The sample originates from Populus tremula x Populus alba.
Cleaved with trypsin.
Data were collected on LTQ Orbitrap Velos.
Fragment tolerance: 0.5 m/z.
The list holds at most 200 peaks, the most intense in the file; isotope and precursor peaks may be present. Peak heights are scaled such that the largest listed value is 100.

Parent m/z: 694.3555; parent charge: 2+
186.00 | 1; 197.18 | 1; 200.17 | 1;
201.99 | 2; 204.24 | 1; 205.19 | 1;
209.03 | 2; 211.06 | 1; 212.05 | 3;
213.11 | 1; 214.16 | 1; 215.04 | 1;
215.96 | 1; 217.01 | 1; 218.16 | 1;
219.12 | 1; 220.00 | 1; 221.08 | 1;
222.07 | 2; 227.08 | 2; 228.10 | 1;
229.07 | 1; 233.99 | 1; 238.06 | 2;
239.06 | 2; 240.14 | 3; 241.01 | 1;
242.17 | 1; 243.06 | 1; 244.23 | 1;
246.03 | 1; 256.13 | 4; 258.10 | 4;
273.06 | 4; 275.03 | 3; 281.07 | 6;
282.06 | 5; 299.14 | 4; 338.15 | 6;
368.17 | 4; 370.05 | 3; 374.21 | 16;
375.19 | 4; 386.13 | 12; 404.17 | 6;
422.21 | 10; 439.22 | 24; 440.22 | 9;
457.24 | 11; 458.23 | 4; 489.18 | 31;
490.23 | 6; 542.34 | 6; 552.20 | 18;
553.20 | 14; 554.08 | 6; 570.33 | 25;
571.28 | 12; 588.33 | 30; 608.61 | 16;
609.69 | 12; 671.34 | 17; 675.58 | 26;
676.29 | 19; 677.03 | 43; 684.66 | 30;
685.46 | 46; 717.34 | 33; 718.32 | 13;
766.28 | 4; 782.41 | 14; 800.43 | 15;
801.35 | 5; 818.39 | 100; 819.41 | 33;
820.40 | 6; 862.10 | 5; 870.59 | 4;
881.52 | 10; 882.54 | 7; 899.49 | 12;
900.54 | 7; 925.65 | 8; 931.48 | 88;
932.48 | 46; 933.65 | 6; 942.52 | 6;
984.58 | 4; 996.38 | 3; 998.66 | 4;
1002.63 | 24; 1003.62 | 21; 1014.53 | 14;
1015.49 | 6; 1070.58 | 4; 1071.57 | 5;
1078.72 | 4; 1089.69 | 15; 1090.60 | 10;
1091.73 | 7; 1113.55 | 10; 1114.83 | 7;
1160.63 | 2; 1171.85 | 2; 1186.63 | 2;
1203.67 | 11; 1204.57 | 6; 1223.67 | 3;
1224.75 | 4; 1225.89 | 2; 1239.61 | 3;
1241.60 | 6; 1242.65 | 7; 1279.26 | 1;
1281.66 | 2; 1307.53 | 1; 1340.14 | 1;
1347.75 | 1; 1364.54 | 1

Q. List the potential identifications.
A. SPNSALTEVDVQK [confident]

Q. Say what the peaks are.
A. y2+ = 275.03 | y3+ = 374.21 | y4+ = 489.18 | y5+ = 588.33 | y6+ = 717.34 | y7+ = 818.39 | y8+ = 931.48 | y9+ = 1002.63 | y10+ = 1089.69 | y11+ = 1203.67 | b3+ = 299.14 | b4+ = 386.13 | b5+ = 457.24 | b6+ = 570.33 | b7+ = 671.34 | b9+ = 899.49 | b10+ = 1014.53 | b11+ = 1113.55 | b12+ = 1241.60 | y2-NH3+ = 258.10 | y9-H2O+ = 984.58 | y10-H2O+ = 1071.57 | y11-NH3+ = 1186.63 | b3-H2O+ = 281.07 | b4-H2O+ = 368.17 | b5-H2O+ = 439.22 | b6-H2O+ = 552.20 | b8-H2O+ = 782.41 | b9-H2O+ = 881.52 | b10-H2O+ = 996.38 | b12-H2O+ = 1223.67 | a6+ = 542.34 | b8+ or y7-H2O+ = 800.43 | precursor-H2O++ = 685.46 | y3+ iso1 = 375.19 | b5+ iso1 = 458.23 | y4+ iso1 = 490.23 | y6+ iso1 = 718.32 | y7+ iso1 = 819.41 | b9+ iso1 = 900.54 | y8+ iso1 = 932.48 | b10+ iso1 = 1015.49 | y10+ iso1 = 1090.60 | y11+ iso1 = 1204.57

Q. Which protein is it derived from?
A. 4-coumarate--CoA ligase (POPTR_004G102000, B9H3P7, Populus trichocarpa), residues 489 to 501 (not unique: other genes encoding it, 2).